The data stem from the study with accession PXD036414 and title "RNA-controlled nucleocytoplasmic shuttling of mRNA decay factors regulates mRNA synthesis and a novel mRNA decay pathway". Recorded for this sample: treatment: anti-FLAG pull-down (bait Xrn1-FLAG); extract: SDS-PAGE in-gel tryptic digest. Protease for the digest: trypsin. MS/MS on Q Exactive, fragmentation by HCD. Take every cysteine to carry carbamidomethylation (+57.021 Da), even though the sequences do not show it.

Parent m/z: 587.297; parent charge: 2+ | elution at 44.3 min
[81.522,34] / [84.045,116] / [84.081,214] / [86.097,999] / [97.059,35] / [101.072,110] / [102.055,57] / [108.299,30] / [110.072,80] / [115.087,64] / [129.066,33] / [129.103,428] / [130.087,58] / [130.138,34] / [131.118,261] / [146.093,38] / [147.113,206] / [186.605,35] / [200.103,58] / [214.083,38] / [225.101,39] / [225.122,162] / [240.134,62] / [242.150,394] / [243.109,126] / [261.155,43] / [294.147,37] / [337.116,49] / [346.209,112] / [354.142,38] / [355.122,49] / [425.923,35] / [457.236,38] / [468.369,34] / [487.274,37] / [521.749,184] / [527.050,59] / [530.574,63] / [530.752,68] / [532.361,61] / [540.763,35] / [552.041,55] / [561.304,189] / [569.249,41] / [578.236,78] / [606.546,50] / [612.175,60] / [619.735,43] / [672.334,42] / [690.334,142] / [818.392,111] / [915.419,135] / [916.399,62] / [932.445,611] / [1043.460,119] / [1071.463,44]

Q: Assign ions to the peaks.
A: 84.045 (imm E-H2O); 84.081 (imm K-NH3); 86.097 (imm L/I); 101.072 (imm Q); 102.055 (imm E); 129.103 (y1-H2O); 130.087 (y1-NH3); 147.113 (y1); 200.103 (internal QA); 225.122 (b2-NH3); 242.150 (b2); 243.109 (internal QN); 346.209 (y3); 457.236 (y4-NH3); 521.749 (y9-H2O++); 530.752 (y9++); 561.304 (y5); 672.334 (y6-H2O); 690.334 (y6); 818.392 (y7); 915.419 (y8-NH3); 932.445 (y8); 1043.460 (y9-NH3)

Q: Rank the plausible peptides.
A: IQNQESQAQK
Certainty: 99%

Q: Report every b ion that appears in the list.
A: b2.